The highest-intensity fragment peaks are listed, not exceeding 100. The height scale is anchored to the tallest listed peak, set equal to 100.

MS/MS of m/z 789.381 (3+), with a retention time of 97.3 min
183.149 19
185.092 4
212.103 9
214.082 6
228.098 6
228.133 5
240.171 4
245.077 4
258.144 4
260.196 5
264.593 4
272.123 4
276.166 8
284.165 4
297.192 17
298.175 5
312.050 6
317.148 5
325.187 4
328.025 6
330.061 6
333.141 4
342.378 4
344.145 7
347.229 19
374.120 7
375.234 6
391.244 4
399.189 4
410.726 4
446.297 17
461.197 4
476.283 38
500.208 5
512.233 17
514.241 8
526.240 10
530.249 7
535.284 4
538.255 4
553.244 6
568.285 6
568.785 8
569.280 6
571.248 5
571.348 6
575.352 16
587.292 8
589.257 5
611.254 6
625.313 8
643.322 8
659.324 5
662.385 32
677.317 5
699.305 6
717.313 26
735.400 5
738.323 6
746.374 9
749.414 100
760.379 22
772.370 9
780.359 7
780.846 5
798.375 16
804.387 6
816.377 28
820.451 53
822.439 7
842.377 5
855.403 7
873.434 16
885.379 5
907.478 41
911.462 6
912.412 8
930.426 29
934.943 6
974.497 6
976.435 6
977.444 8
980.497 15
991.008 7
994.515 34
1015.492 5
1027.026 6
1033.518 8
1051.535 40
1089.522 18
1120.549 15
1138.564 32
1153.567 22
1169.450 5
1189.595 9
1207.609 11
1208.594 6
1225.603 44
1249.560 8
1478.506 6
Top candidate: ASASGSGAQVGGPISSGSSASSVTVTR isolated at M+1
Estimated probability: 0.90
Modifications: none
Chemical formula: C94H161N31O40
Species: Homo sapiens
Ion assignments:
ion	m/z
y7	749.41
y8	820.45
y13	1225.60
y9	907.48
y11	1051.54
y4	476.28
y10	994.52
y12	1138.56
y6	662.39
b12	930.43
b10	816.38
b9	717.31
b10-H2O	798.38
y5	575.35
y12-H2O	1120.55
y13-H2O	1207.61
b3-H2O	212.10
y2	276.17
b12-H2O	912.41
y11-H2O	1033.52
b11-H2O	855.40
y3	375.23
b9-H2O	699.31
QV internal	228.13
b8	589.26
b8-H2O	571.25
b7-H2O	500.21
b4	317.15
PIS internal	298.18
GGPI internal	325.19
SSAS internal	333.14
y8++	410.73
b6	461.20

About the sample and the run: Sample origin: Homo sapiens. Sample conditions: material: cell lysate tryptic digest; method: 1D RP UHPLC-MS/MS, 480 min gradient. Protease: trypsin. The fragments were produced by HCD.